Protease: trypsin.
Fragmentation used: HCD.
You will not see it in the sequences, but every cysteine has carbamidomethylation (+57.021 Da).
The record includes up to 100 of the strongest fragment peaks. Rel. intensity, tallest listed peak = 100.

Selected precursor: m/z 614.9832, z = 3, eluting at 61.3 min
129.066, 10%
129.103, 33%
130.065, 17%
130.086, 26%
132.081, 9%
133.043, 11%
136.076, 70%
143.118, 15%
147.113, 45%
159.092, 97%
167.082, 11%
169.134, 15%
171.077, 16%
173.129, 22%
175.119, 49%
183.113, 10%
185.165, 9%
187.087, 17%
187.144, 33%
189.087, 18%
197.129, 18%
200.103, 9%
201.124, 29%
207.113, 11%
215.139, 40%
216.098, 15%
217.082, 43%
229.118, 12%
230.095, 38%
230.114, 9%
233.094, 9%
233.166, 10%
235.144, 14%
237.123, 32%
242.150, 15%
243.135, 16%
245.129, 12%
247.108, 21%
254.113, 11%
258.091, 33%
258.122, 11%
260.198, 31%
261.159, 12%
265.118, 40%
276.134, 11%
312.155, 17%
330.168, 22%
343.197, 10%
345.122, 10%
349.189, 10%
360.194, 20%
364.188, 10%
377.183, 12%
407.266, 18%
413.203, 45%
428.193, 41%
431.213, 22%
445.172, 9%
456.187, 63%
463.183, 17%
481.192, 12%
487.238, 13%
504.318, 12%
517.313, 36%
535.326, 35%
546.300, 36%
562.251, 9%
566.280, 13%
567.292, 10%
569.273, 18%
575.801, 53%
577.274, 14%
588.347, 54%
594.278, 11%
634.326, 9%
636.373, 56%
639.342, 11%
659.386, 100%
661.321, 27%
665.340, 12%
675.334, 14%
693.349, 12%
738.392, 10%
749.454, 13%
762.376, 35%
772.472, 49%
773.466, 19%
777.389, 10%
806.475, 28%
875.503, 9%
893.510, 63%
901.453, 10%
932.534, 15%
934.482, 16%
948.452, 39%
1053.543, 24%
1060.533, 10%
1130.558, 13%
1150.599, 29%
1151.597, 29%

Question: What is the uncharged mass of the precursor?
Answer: Multiplying (m/z − 1.00728) by 3 gives a neutral mass of 1841.928 Da.

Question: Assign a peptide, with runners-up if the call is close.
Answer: TDITYVPCSGLTGAFIK [99%]

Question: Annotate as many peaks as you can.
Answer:
- y1 +K, 147.113
- y2 +I, 260.198
- y3 +F, 407.266
- y5 +GA, 535.326
- y6 +T, 636.373
- y7 +L, 749.454
- y8 +G, 806.475
- y9 +S, 893.510
- y10 +C, 1053.543
- y11 +P, 1150.599
- y11^2, 575.801
- b2 +TD, 217.082
- b3 +I, 330.168
- b4 +T, 431.213
- b5 +Y, 594.278
- b6 +V, 693.349
- y1-H2O, 129.103
- y1-NH3, 130.086
- y9-H2O, 875.503
- y11-NH3^2, 567.292
- b3-H2O, 312.155
- b4-H2O, 413.203
- b6-H2O, 675.334
- a2, 189.087
- a5, 566.280
- TGA internal, 230.114
- GAF internal, 276.134
- LTGA internal, 343.197
- PCS internal, 345.122
- YVP internal, 360.194
- TYV internal, 364.188
- TGAF internal, 377.183
- imm C(cam), 133.043
- imm Y, 136.076
- y11+i, 1151.597

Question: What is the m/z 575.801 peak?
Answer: The ion observed at m/z 575.801 is y11^2. It represents the last 11 residues (PCSGLTGAFIK), charge 2+.